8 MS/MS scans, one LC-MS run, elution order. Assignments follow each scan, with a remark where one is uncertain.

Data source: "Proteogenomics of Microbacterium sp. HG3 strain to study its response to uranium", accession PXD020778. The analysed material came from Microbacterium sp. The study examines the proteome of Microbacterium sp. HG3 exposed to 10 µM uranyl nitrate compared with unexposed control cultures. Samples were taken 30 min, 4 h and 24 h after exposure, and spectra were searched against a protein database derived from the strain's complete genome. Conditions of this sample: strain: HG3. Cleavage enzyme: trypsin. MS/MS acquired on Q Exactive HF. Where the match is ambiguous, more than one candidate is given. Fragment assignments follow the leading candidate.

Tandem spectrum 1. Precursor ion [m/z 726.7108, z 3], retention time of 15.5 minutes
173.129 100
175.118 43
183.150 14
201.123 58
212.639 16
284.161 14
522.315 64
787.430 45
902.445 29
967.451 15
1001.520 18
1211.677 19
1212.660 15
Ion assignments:
| m/z | ion |
|---|---|
| 175.118 | y1 |
| 522.315 | y4 |
| 787.430 | y6 |
| 902.445 | y7 |
| 1001.520 | y8 |
| 1211.677 | y10 |
| 201.123 | b2 |
| 967.451 | b10 |
| 284.161 | b3-18 |
| 173.129 | a2 |
Candidates, best first:
1) TVTAHSNAGQPLVDHQPHLR (confidence 0.90)
Modifications: none; Chemical formula: C93H148N32O29; Precursor error: +0.7 ppm; Matched intensity: 90%

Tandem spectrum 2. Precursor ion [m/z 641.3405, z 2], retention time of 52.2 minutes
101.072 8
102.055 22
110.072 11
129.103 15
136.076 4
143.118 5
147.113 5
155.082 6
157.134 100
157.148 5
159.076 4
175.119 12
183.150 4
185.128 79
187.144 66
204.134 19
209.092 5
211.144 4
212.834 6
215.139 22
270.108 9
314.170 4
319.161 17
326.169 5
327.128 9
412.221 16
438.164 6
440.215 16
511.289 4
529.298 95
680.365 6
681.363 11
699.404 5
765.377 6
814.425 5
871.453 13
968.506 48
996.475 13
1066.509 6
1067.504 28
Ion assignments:
| m/z | ion |
|---|---|
| 147.113 | y1 |
| 204.134 | y2 |
| 319.161 | y3 |
| 529.298 | y5 |
| 699.404 | y7 |
| 814.425 | y8 |
| 871.453 | y9 |
| 968.506 | y10 |
| 185.128 | b2 |
| 314.170 | b3 |
| 129.103 | y1-18 |
| 511.289 | y5-18 |
| 157.134 | a2 |
| 155.082 | int(PG) |
| 183.150 | int(IP-28) |
| 211.144 | int(IP) |
| 270.108 | int(PGD) |
| 326.169 | int(PLD) |
| 327.128 | int(PGDG) |
| 440.215 | int(PGDGI) |
| 102.055 | E immonium |
Candidates, best first:
1) ALEPGDGIPLDGK (confidence 0.99)
Modifications: none; Chemical formula: C56H92N14O20; Precursor error: +4.1 ppm; Matched intensity: 67%

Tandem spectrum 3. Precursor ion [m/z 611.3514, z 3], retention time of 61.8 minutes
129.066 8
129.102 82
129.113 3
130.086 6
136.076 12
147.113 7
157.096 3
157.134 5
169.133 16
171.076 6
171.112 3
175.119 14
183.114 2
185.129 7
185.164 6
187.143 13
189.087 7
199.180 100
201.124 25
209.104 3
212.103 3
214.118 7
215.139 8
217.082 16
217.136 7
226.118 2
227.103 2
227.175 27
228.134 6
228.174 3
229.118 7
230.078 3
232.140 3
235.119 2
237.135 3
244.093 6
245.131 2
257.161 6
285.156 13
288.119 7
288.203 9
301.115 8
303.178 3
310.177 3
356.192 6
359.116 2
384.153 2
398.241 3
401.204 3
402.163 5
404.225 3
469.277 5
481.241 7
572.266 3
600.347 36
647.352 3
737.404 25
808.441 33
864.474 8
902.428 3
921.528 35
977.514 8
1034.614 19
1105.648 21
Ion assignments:
| m/z | ion |
|---|---|
| 175.119 | y1 |
| 232.140 | y2 |
| 303.178 | y3 |
| 404.225 | y4 |
| 600.347 | y6 |
| 737.404 | y7 |
| 808.441 | y8 |
| 921.528 | y9 |
| 1034.614 | y10 |
| 1105.648 | y11 |
| 227.175 | b2 |
| 199.180 | a2 |
| 129.066 | int(AG) |
| 129.102 | int(GV-28) |
| 157.096 | int(GV) |
| 157.134 | int(AI-28) |
| 171.112 | int(VA) |
| 183.114 | int(VT-18) |
| 185.129 | int(AI) |
| 187.143 | int(IT-28) |
| 189.087 | int(TD-28) |
| 201.124 | int(VT) |
| 209.104 | int(AH) |
| 214.118 | int(GGV) |
| 215.139 | int(IT) |
| 217.082 | int(TD) |
| 228.134 | int(GVA) |
| 235.119 | int(HP) |
| 244.093 | int(DAG) |
| 285.156 | int(AGGV) |
| 288.119 | int(TDA) |
| 301.115 | int(DAGG) |
| 401.204 | int(ITDA) |
| 129.113 | R immonium |
Candidates, best first:
1) LITDAGGVAIIAHPVTAGR (confidence 0.99)
Modifications: none; Chemical formula: C81H138N24O24; Precursor error: +0.4 ppm; Matched intensity: 78%

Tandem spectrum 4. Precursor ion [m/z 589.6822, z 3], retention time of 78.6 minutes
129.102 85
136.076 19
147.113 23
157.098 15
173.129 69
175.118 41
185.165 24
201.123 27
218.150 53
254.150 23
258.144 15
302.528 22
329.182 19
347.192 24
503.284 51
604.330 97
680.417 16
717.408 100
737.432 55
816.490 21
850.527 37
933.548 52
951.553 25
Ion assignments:
| m/z | ion |
|---|---|
| 147.113 | y1 |
| 218.150 | y2 |
| 347.192 | y3 |
| 503.284 | y5 |
| 604.330 | y6 |
| 717.408 | y7 |
| 816.490 | y8 |
| 680.417 | b6 |
| 737.432 | b7 |
| 850.527 | b8 |
| 951.553 | b9 |
| 129.102 | y1-18 |
| 201.123 | y2-17 |
| 329.182 | y3-18 |
| 933.548 | b9-18 |
| 185.165 | a2 |
| 157.098 | int(GV) |
| 258.144 | int(TGV) |
Candidates, best first:
1) VLRVPDGLTVLTGVEAK (confidence 0.99)
Modifications: none; Chemical formula: C79H139N21O24; Precursor error: -3.1 ppm; Matched intensity: 81%

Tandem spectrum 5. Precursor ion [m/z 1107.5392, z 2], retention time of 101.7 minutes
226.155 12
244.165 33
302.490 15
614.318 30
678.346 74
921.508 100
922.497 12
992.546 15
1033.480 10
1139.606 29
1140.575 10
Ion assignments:
| m/z | ion |
|---|---|
| 244.165 | y2 |
| 614.318 | y6 |
| 921.508 | y9 |
| 992.546 | y10 |
| 1139.606 | y11 |
| 226.155 | y2-18 |
Candidates, best first:
1) TGAGADELSSWFAPPLPTGDPK (confidence 0.60)

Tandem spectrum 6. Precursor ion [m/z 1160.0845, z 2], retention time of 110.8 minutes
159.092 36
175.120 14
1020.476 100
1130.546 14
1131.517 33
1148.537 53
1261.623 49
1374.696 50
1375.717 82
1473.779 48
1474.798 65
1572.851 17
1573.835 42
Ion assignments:
| m/z | ion |
|---|---|
| 175.120 | y1 |
| 1020.476 | y10 |
| 1148.537 | y11 |
| 1261.623 | y12 |
| 1374.696 | y13 |
| 1473.779 | y14 |
| 1572.851 | y15 |
| 1131.517 | y11-17 |
| 159.092 | W immonium |
Candidates, best first:
1) SDWSGTLVVLIQPAEEYGAGAR (confidence 0.90)
Modifications: none; Chemical formula: C103H159N27O34; Precursor error: +0.1 ppm; Matched intensity: 66%

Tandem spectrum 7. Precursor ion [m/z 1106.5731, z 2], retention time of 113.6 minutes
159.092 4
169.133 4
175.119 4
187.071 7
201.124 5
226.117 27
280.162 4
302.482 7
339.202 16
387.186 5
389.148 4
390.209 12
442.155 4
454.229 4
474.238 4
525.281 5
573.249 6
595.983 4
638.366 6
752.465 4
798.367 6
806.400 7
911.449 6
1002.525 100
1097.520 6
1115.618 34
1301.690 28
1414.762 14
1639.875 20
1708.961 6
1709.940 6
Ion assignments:
| m/z | ion |
|---|---|
| 390.209 | y3 |
| 806.400 | y7 |
| 1002.525 | y9 |
| 1115.618 | y10 |
| 1301.690 | y11 |
| 1414.762 | y12 |
| 1639.875 | y14 |
| 201.124 | b2 |
| 387.186 | b4 |
| 573.249 | b6 |
| 798.367 | b8 |
| 911.449 | b9 |
| 1097.520 | b10 |
| 187.071 | int(AD) |
| 226.117 | int(PQ) |
| 339.202 | int(PQL) |
| 454.229 | int(DPQL) |
| 525.281 | int(PQLW) |
| 638.366 | int(PQLWI) |
| 159.092 | W immonium |
Candidates, best first:
1) LSADADPQLWIPVTDSLGWK (confidence 0.90)
Modifications: none; Chemical formula: C102H154N24O31; Precursor error: +4.7 ppm; Matched intensity: 86%

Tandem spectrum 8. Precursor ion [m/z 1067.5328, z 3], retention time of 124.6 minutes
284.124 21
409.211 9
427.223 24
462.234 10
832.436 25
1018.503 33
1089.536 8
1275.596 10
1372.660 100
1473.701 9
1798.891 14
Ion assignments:
| m/z | ion |
|---|---|
| 462.234 | y4 |
| 832.436 | y7 |
| 1089.536 | y10 |
| 1275.596 | y12 |
| 1372.660 | y13 |
| 1473.701 | y14 |
| 1798.891 | y17 |
| 1018.503 | b11 |
| 284.124 | int(PDA) |
| 427.223 | int(ITPD) |
Candidates, best first:
1) YADDLLAAGGAGLITPDITPDAAGEWIAASER (confidence 0.90)
Modifications: none; Chemical formula: C141H218N36O49; Precursor error: +2.9 ppm; Matched intensity: 96%